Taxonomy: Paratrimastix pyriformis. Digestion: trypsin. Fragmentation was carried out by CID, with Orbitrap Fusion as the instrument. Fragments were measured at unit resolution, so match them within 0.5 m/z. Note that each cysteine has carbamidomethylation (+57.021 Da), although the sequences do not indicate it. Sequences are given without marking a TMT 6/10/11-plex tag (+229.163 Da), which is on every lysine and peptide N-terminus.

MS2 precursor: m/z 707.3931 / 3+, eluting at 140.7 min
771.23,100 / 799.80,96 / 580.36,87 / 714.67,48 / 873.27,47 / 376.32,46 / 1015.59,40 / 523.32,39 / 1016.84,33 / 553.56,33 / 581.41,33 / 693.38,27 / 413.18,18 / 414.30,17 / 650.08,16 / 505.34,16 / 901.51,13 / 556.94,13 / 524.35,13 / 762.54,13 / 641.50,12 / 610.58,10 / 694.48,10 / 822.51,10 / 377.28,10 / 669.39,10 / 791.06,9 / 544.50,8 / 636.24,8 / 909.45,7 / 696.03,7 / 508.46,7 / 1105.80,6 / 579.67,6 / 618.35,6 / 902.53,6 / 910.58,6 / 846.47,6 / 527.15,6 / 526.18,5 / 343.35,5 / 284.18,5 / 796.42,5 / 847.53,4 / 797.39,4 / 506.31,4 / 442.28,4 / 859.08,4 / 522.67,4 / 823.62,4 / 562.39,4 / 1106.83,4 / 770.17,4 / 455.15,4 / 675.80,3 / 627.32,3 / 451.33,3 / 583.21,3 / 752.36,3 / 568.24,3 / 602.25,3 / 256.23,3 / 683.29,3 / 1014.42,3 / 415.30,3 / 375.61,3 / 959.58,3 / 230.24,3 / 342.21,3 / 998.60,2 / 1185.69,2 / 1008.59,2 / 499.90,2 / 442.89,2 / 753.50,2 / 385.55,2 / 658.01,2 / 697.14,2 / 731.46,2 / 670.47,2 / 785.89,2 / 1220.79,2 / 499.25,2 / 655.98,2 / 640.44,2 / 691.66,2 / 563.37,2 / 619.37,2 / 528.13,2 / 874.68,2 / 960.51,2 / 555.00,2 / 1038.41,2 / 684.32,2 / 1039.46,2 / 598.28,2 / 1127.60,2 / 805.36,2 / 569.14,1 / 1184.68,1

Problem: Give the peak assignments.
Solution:
| m/z | ion |
|---|---|
| 343.35 | b1 |
| 376.32 | y1 |
| 377.28 | y1 M+1 |
| 442.28 | b7-H2O^2+ |
| 451.33 | b7^2+ |
| 505.34 | y2-H2O |
| 523.32 | y2 |
| 524.35 | y2 M+1 |
| 544.50 | y7-H2O^2+ |
| 553.56 | y7^2+ |
| 556.94 | b9^2+ |
| 562.39 | y3-H2O |
| 563.37 | y3-H2O M+1 |
| 580.36 | y3 |
| 581.41 | y3 M+1 |
| 610.58 | y8^2+ |
| 650.08 | b10^2+ |
| 669.39 | b5 |
| 670.47 | b5 M+1 |
| 675.80 | y9^2+ |
| 693.38 | y4 |
| 694.48 | y4 M+1 |
| 714.67 | b11^2+ |
| 771.23 | b12^2+ |
| 799.80 | b13^2+ |
| 822.51 | y5 |
| 823.62 | y5 M+1 |
| 873.27 | b14^2+ |
| 901.51 | b7 |
| 902.53 | b7 M+1 |
| 1008.59 | y6 |
| 1015.59 | b8 |

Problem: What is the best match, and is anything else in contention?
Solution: {"IAPSATMNPWELGFK": "99%"}